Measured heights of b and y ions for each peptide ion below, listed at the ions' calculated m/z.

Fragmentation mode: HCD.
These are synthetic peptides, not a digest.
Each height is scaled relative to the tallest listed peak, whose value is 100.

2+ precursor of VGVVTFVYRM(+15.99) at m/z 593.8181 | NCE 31
MZ=157.097|INT=20 [b2]
MZ=166.053|INT=3 [y1]
MZ=256.166|INT=81 [b3]
MZ=322.154|INT=7 [y2]
MZ=355.234|INT=10 [b4]
MZ=366.181|INT=2 [y5^2]
MZ=416.705|INT=2 [y6^2]
MZ=456.282|INT=2 [b5]
MZ=485.218|INT=23 [y3]
MZ=584.286|INT=30 [y4]
MZ=603.350|INT=3 [b6]
MZ=731.354|INT=51 [y5]
MZ=832.402|INT=100 [y6]
MZ=931.471|INT=48 [y7]
MZ=1021.583|INT=3 [b9]
MZ=1030.539|INT=4 [y8]
MZ=1087.560|INT=14 [y9]

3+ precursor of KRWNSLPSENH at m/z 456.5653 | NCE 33
MZ=156.077|INT=52 [y1]
MZ=270.120|INT=32 [y2]
MZ=285.203|INT=5 [b2]
MZ=292.127|INT=53 [y5^2]
MZ=293.166|INT=4 [b4^2]
MZ=336.682|INT=14 [b5^2]
MZ=393.224|INT=7 [b6^2]
MZ=399.162|INT=12 [y3]
MZ=471.283|INT=3 [b3]
MZ=486.194|INT=39 [y4]
MZ=583.247|INT=100 [y5]
MZ=585.326|INT=11 [b4]
MZ=672.358|INT=21 [b5]
MZ=696.331|INT=1 [y6]
MZ=785.442|INT=11 [b6]

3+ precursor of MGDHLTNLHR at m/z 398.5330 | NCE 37
MZ=156.593|INT=8 [y2^2]
MZ=175.119|INT=100 [y1]
MZ=189.069|INT=3 [b2]
MZ=213.135|INT=2 [y3^2]
MZ=270.156|INT=2 [y4^2]
MZ=312.178|INT=51 [y2]
MZ=320.680|INT=1 [y5^2]
MZ=425.262|INT=22 [y3]
MZ=441.155|INT=11 [b4]
MZ=445.751|INT=6 [y7^2]
MZ=531.776|INT=2 [y9^2]
MZ=539.305|INT=29 [y4]
MZ=554.239|INT=5 [b5]
MZ=640.353|INT=81 [y5]
MZ=655.287|INT=1 [b6]
MZ=753.437|INT=51 [y6]
MZ=769.330|INT=1 [b7]

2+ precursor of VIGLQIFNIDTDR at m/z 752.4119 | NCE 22
MZ=175.119|INT=7 [y1]
MZ=213.160|INT=53 [b2]
MZ=270.181|INT=50 [b3]
MZ=290.146|INT=6 [y2]
MZ=383.265|INT=48 [b4]
MZ=391.194|INT=15 [y3]
MZ=506.221|INT=41 [y4]
MZ=511.324|INT=58 [b5]
MZ=561.283|INT=16 [y9^2]
MZ=617.825|INT=12 [y10^2]
MZ=619.305|INT=17 [y5]
MZ=624.408|INT=56 [b6]
MZ=646.336|INT=42 [y11^2]
MZ=702.878|INT=26 [y12^2]
MZ=733.348|INT=50 [y6]
MZ=771.476|INT=16 [b7]
MZ=880.416|INT=100 [y7]
MZ=885.519|INT=6 [b8]
MZ=993.500|INT=60 [y8]
MZ=998.603|INT=10 [b9]
MZ=1113.630|INT=3 [b10]
MZ=1121.559|INT=65 [y9]
MZ=1234.643|INT=4 [y10]
MZ=1291.664|INT=50 [y11]
MZ=1329.705|INT=2 [b12]

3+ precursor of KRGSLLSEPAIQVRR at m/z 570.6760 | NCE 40
MZ=175.119|INT=100 [y1]
MZ=271.674|INT=2 [b5^2]
MZ=279.677|INT=6 [y4^2]
MZ=285.203|INT=4 [b2]
MZ=328.216|INT=4 [b6^2]
MZ=331.220|INT=2 [y2]
MZ=336.219|INT=6 [y5^2]
MZ=371.732|INT=6 [b7^2]
MZ=420.264|INT=90 [y7^2]
MZ=430.288|INT=6 [y3]
MZ=436.253|INT=6 [b8^2]
MZ=484.785|INT=6 [y8^2]
MZ=528.301|INT=6 [y9^2]
MZ=542.341|INT=15 [b5]
MZ=558.347|INT=10 [y4]
MZ=584.844|INT=4 [y10^2]
MZ=641.385|INT=4 [y11^2]
MZ=655.425|INT=12 [b6]
MZ=671.431|INT=6 [y5]
MZ=684.902|INT=4 [y12^2]
MZ=713.412|INT=23 [y13^2]
MZ=742.468|INT=17 [y6]
MZ=768.454|INT=6 [b14^2]
MZ=839.521|INT=15 [y7]
MZ=871.500|INT=33 [b8]
MZ=968.564|INT=2 [y8]
MZ=1039.589|INT=8 [b10]

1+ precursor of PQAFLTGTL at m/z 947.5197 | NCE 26
MZ=226.119|INT=36 [b2]
MZ=233.150|INT=1 [y2]
MZ=290.171|INT=1 [y3]
MZ=297.156|INT=62 [b3]
MZ=391.219|INT=8 [y4]
MZ=444.224|INT=100 [b4]
MZ=504.303|INT=11 [y5]
MZ=557.308|INT=93 [b5]
MZ=651.371|INT=18 [y6]
MZ=658.356|INT=64 [b6]
MZ=715.377|INT=24 [b7]
MZ=722.408|INT=13 [y7]
MZ=816.425|INT=49 [b8]
MZ=850.467|INT=4 [y8]

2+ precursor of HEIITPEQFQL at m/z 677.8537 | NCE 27
MZ=132.102|INT=9 [y1]
MZ=260.160|INT=29 [y2]
MZ=267.109|INT=16 [b2]
MZ=346.192|INT=9 [b6^2]
MZ=380.193|INT=22 [b3]
MZ=407.229|INT=13 [y3]
MZ=410.714|INT=13 [b7^2]
MZ=474.743|INT=20 [b8^2]
MZ=493.277|INT=39 [b4]
MZ=548.277|INT=18 [b9^2]
MZ=594.325|INT=93 [b5]
MZ=612.306|INT=9 [b10^2]
MZ=761.383|INT=28 [y6]
MZ=820.420|INT=39 [b7]
MZ=862.430|INT=13 [y7]
MZ=948.479|INT=100 [b8]
MZ=1095.547|INT=50 [b9]
MZ=1223.605|INT=4 [b10]

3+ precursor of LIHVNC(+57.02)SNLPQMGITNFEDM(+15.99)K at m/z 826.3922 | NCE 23
MZ=147.113|INT=2 [y1]
MZ=294.148|INT=6 [y2]
MZ=409.175|INT=15 [y3]
MZ=469.729|INT=5 [b8^2]
MZ=526.271|INT=23 [b9^2]
MZ=538.218|INT=9 [y4]
MZ=574.798|INT=6 [b10^2]
MZ=601.265|INT=12 [y10^2]
MZ=638.827|INT=27 [b11^2]
MZ=685.286|INT=5 [y5]
MZ=704.347|INT=19 [b12^2]
MZ=713.821|INT=100 [y12^2]
MZ=732.858|INT=22 [b13^2]
MZ=737.376|INT=3 [b6]
MZ=770.363|INT=12 [y13^2]
MZ=789.400|INT=12 [b14^2]
MZ=799.329|INT=24 [y6]
MZ=900.377|INT=58 [y7]
MZ=938.451|INT=38 [b8]
MZ=970.479|INT=6 [b17^2]
MZ=1013.461|INT=12 [y8]
MZ=1051.535|INT=100 [b9]
MZ=1070.482|INT=52 [y9]
MZ=1201.523|INT=22 [y10]
MZ=1276.647|INT=5 [b11]
MZ=1426.634|INT=15 [y12]

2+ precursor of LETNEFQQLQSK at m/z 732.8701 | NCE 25
MZ=147.113|INT=11 [y1]
MZ=234.145|INT=65 [y2]
MZ=243.134|INT=88 [b2]
MZ=344.182|INT=21 [b3]
MZ=362.203|INT=48 [y3]
MZ=458.225|INT=9 [b4]
MZ=475.287|INT=46 [y4]
MZ=561.283|INT=5 [y9^2]
MZ=587.267|INT=26 [b5]
MZ=603.346|INT=44 [y5]
MZ=611.807|INT=68 [y10^2]
MZ=676.328|INT=6 [y11^2]
MZ=731.405|INT=50 [y6]
MZ=734.336|INT=10 [b6]
MZ=862.394|INT=6 [b7]
MZ=878.473|INT=100 [y7]
MZ=990.453|INT=11 [b8]
MZ=1007.516|INT=42 [y8]
MZ=1103.537|INT=11 [b9]
MZ=1121.559|INT=47 [y9]
MZ=1222.606|INT=80 [y10]
MZ=1231.595|INT=7 [b10]
MZ=1351.649|INT=6 [y11]

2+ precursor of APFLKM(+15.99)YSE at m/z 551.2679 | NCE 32
MZ=148.060|INT=43 [y1]
MZ=169.097|INT=55 [b2]
MZ=235.092|INT=40 [y2]
MZ=316.166|INT=24 [b3]
MZ=429.250|INT=8 [b4]
MZ=515.749|INT=100 [y8^2]
MZ=545.191|INT=11 [y4]
MZ=557.345|INT=6 [b5]
MZ=673.286|INT=45 [y5]
MZ=704.380|INT=13 [b6]
MZ=786.370|INT=60 [y6]
MZ=867.443|INT=7 [b7]
MZ=933.439|INT=57 [y7]
MZ=1030.491|INT=8 [y8]